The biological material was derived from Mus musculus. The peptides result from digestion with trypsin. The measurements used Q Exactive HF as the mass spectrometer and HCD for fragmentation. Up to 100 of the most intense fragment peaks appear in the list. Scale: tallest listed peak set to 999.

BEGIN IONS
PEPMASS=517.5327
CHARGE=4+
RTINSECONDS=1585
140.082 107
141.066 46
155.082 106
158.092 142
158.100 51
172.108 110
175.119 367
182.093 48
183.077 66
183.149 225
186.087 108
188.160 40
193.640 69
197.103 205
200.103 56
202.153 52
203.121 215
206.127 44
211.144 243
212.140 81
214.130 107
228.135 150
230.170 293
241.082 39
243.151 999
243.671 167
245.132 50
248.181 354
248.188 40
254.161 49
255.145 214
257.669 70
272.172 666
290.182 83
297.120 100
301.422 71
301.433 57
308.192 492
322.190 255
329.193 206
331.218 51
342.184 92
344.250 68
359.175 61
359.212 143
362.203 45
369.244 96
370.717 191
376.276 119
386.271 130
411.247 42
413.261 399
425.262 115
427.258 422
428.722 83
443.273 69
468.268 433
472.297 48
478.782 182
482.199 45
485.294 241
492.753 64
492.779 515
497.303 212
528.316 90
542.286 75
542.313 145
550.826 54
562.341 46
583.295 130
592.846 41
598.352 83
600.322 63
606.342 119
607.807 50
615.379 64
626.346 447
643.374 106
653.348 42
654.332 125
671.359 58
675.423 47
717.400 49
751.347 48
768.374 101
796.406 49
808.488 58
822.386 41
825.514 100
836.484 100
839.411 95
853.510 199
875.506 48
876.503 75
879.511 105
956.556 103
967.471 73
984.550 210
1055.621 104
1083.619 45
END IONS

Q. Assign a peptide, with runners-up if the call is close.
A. [+229.1629]-RQEPLMVQANADGRPR
Certainty: 0.99

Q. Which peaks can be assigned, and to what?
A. 243.151 [y4++]; 272.172 [y2]; 492.779 [b6++]; 626.346 [b3-NH3]; 468.268 [y4-NH3]; 427.258 [b5++]; 175.119 [y1]; 230.170 [tag ion]; 322.190 [b3++]; 211.144 [internal PL]; 485.294 [y4]; 183.149 [internal PL-CO]; 255.145 [y2-NH3]; 497.303 [b2-NH3]; 984.550 [b6]; 853.510 [b5]; 370.717 [b4++]; 228.135 [internal VQ]; 542.313 [b7++]; 158.092 [y1-NH3]; 386.271 [b1]; 583.295 [y5-NH3]; 654.332 [y6-NH3]; 606.342 [b8++]; 172.108 [internal QA-CO]; 186.087 [internal AN]; 214.130 [internal GR]; 643.374 [b3]; 1055.621 [a7]; 956.556 [a6]; 768.374 [y7-NH3]; 836.484 [b5-NH3]; 825.514 [a5]; 839.411 [y8-NH3]; 342.184 [internal PLM]; 428.722 [y8++]; 542.286 [y10++]; 967.471 [y9-NH3]; 257.669 [b2++]; 193.640 [b1++]; 492.753 [y9++]; 615.379 [a3]; 600.322 [y5]; 359.175 [internal MVQ]; 671.359 [y6]; 200.103 [internal QA]; 245.132 [internal LM]; 607.807 [y11++]; 254.161 [y2-H2O]; 362.203 [b4-NH3++]; 1083.619 [b7]; 206.127 [y3-NH3++]; 653.348 [y6-H2O]; 411.247 [y3-NH3]

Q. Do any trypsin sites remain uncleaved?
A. The count is 1, after R1.